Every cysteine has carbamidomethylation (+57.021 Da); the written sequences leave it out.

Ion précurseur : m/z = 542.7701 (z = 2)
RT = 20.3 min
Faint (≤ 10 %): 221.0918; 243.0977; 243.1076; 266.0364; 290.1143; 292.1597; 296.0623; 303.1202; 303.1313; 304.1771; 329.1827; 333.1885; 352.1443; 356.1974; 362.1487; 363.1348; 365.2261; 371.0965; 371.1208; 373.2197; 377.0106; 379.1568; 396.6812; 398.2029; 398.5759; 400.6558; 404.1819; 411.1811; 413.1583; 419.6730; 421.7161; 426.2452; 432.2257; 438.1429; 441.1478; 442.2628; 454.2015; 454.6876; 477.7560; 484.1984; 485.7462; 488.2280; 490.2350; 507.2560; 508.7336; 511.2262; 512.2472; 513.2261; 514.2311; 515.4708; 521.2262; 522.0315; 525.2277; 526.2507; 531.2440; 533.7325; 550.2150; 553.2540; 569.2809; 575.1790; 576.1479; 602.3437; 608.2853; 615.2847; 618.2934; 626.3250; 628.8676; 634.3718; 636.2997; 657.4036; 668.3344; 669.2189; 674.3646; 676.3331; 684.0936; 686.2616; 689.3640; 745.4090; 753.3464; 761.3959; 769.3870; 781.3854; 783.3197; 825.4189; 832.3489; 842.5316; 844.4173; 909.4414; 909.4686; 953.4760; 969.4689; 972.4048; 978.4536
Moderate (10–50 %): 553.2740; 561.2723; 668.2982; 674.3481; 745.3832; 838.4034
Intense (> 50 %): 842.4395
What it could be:
1. GGQPALEDAAR: 99%
Calculated monoisotopic mass: 1083.5309 Da | Precursor error: -4.8 ppm | Matched intensity: 30% | Bond coverage: 6 of 10 | Protein: Oligosaccharide translocase/flippase hfsF (hfsF, A0A0H3CCA8) | Protein's organism: Caulobacter vibrioides | Measured neutral mass: 1083.526 Da | Order not fixed by the main ion series: D8-R11
Explained peaks: 432.2257 -> y4+, 561.2723 -> y5+, 674.3481 -> y6+, 745.3832 -> y7+, 842.4395 -> y8+, 421.7161 -> y8++, 485.7462 -> y9++, 243.1076 -> b3+, 825.4189 -> y8-NH3+, 953.4760 -> y9-NH3+, 507.2560 -> b6-NH3+, 636.2997 -> b7-NH3+, 526.2507 -> int. PALED

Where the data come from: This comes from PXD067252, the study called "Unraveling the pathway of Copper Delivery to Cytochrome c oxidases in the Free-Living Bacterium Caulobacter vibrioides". The sample originates from Caulobacter vibrioides NA1000. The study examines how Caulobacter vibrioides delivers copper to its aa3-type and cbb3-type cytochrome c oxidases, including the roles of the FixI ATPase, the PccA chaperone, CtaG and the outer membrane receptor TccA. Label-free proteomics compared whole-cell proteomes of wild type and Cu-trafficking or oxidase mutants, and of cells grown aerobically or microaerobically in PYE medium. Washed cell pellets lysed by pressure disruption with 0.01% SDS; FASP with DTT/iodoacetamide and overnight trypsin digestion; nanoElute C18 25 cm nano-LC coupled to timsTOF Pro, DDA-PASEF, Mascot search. The sample: strain: NA1000; material: whole cells. Digestion enzyme: trypsin. The measurements were made on timsTOF Pro.